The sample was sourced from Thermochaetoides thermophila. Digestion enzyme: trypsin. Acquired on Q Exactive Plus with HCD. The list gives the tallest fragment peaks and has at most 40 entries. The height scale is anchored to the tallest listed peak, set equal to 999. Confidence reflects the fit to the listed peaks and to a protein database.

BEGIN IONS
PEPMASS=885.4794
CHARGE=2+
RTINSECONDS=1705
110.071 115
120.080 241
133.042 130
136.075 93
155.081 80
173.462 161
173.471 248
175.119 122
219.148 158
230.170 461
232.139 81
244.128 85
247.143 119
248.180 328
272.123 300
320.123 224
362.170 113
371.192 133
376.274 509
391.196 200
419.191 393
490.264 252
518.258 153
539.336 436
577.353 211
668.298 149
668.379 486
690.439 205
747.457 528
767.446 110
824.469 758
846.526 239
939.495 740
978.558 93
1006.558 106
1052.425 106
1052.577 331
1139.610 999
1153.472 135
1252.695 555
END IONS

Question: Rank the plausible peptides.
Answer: VFDGVISIDGVEYK[TMT6plex]
ID confidence: confident

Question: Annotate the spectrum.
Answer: {"120.080": "immonium F", "136.075": "immonium Y", "219.148": "a2", "230.170": "whole tag", "247.143": "b2", "272.123": "internal DGV", "320.123": "internal FDG", "362.170": "b3", "376.274": "y1", "391.196": "a4", "419.191": "b4", "490.264": "a5", "518.258": "b5", "539.336": "y2", "668.379": "y3", "767.446": "y4", "824.469": "y5", "939.495": "y6", "1052.577": "y7", "1139.610": "y8", "1252.695": "y9"}

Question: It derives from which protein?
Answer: 2-isopropylmalate synthase (CTHT_0012270, G0S142, Chaetomium thermophilum), residues 485 to 498.

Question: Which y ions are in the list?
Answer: y1, y2, y3, y4, y5, y6, y7, y8 and y9.

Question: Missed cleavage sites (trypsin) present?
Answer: There are none.